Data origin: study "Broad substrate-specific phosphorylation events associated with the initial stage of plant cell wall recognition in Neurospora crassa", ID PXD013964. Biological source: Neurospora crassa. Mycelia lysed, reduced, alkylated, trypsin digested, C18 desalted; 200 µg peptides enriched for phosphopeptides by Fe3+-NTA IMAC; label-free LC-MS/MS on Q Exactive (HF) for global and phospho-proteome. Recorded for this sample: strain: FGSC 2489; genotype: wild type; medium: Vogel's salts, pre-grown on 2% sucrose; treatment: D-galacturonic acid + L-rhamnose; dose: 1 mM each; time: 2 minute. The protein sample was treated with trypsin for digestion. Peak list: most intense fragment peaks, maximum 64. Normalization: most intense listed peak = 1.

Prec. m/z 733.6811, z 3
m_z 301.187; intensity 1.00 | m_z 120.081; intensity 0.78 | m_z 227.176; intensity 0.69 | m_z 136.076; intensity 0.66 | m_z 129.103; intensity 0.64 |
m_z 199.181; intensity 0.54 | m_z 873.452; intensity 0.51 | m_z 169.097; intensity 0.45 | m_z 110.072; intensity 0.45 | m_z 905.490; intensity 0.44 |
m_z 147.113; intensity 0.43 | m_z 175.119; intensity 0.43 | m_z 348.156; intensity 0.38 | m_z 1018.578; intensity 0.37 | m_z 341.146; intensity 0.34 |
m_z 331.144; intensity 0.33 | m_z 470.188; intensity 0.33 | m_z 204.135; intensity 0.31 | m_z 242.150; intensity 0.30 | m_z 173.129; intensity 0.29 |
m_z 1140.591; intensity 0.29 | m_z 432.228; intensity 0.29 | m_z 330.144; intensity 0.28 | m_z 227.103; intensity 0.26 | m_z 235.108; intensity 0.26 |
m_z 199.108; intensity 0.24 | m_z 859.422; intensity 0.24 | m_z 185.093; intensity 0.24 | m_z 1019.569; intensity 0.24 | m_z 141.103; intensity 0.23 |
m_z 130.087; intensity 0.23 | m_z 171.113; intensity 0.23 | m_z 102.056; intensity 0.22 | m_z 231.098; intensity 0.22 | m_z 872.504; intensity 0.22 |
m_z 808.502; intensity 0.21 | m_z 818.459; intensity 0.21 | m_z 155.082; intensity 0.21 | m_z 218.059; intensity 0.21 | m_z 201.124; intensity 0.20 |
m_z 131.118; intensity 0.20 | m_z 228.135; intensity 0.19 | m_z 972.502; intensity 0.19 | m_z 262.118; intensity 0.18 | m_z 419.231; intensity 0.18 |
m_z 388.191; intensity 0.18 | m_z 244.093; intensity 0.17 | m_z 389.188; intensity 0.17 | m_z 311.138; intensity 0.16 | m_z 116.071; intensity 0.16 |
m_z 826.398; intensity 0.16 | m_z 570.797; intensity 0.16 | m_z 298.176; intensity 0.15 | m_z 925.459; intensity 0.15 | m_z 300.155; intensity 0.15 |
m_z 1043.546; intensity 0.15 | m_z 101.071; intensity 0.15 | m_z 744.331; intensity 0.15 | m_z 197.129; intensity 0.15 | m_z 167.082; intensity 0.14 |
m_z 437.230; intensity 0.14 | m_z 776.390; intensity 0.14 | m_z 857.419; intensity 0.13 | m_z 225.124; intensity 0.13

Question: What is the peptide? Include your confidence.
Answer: C(cam)GLGELNLPENEPGSSIMPGK
Confidence: 0.90

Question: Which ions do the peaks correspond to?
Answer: 102.056 imm(E) | 129.103 y1-H2O+ | 130.087 y1-NH3+ | 147.113 y1+ | 204.135 y2+ | 218.059 b2+ | 228.135 int. GLG | 300.155 int. LGE | 301.187 y3+ | 331.144 b3+ | 341.146 int. PEN | 432.228 y4+ | 437.230 y9++ | 470.188 int. PENE | 744.331 b7+ | 857.419 b8+ | 873.452 y9+

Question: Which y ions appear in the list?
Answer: y1, y2, y3, y4 and y9.

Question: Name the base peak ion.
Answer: m/z 301.187 is y3+: the last 3 residues (PGK), charge 1+.

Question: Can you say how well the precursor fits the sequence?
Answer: Calculated m/z: 733.6855; error: -6.0 ppm.